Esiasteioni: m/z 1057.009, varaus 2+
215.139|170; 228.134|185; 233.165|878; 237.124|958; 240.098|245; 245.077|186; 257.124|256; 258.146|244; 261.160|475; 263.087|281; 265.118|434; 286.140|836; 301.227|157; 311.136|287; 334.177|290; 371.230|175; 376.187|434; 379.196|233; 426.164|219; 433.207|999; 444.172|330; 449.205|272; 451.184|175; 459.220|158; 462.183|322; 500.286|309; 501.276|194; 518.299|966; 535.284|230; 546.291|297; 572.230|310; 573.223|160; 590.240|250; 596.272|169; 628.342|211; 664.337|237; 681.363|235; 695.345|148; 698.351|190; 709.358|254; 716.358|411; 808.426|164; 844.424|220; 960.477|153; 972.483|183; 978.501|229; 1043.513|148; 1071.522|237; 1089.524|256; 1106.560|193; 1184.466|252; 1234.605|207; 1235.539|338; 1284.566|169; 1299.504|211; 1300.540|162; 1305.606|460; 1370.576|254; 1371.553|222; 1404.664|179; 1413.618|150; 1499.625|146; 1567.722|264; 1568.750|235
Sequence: FLDGIYVSEK[GG]GTVQQADE
ID confidence: very strong
Other contenders: none
Elemental formula: C92H141N23O34
Theoretical neutral mass: 2112.0011 Da
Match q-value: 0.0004
Protein: Large ribosomal subunit protein uL6 (RPL9, P32969)
Residues: 175-192
Residues whose order the peaks leave open: F1-L2, S8-E9, K10-V13, Q15-A16, D17-E18
Annotation: [(263.087, "y2"), (462.183, "y4"), (590.240, "y5"), (1089.524, "y9"), (1305.606, "y11"), (1404.664, "y12"), (1567.722, "y13"), (261.160, "b2"), (376.187, "b3"), (433.207, "b4"), (546.291, "b5"), (709.358, "b6"), (808.426, "b7"), (245.077, "y2-18"), (444.172, "y4-18"), (572.230, "y5-18"), (573.223, "y5-17"), (233.165, "a2"), (518.299, "a5"), (681.363, "a6"), (258.146, "internal GTV"), (286.140, "internal LDG"), (334.177, "internal GIY"), (449.205, "internal DGIY"), (459.220, "internal SEK[GG]"), (500.286, "internal K[GG]GTV")]

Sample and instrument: The sample was taken from Homo sapiens. Recorded for this sample: strain: HAP1; material: cells; dose: 5 µM; time: 4 hours; extract: diGly (ubiquitin remnant) peptide enrichment. The enzyme used for digestion was trypsin. The spectra come from Q Exactive Plus, and fragmentation was by HCD.